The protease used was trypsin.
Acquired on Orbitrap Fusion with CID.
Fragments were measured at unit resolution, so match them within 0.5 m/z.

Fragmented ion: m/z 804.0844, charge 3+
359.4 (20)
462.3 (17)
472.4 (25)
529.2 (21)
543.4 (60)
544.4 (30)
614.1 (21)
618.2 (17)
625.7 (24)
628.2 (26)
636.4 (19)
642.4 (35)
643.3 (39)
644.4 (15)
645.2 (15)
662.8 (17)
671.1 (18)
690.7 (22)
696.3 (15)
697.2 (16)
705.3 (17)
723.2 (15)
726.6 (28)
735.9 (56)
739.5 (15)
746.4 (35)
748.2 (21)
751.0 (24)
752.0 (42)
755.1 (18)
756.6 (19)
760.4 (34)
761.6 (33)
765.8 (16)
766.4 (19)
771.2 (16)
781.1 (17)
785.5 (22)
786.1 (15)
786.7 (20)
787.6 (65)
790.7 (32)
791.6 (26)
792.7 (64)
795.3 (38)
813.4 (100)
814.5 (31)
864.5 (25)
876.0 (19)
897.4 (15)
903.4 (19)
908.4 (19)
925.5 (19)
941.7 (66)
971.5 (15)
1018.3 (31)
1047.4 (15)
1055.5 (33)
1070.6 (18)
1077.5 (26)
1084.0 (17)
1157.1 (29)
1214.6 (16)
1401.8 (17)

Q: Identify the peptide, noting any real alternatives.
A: DGKLDNQHTSTGSQQGNVALLAR (almost certain)

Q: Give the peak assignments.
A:
y3	359.4
y4	472.4
b5	529.2
y5	543.4
b12^2 or y18^3	628.2
y6	642.4
b6	643.3
b6 isotope	644.4
b14-18^2	726.6
y7-17	739.5
b22^3	746.4
y15^2	752.0
y7	756.6
y8	813.4
y8 isotope	814.5
b8	908.4
b18-18^2	925.5
y9 or y18^2	941.7
y20^2	1055.5
y14	1401.8

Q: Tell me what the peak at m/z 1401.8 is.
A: The identity of the m/z 1401.8 peak is y14: the last 14 residues (STGSQQGNVALLAR), charge 1+.

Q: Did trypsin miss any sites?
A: The enzyme failed to cut after K3, giving a count of 1.

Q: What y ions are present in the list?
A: y3, y4, y5, y6, y7, y8, y14, y15 and y20.

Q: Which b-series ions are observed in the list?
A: b5, b6, b8 and b22.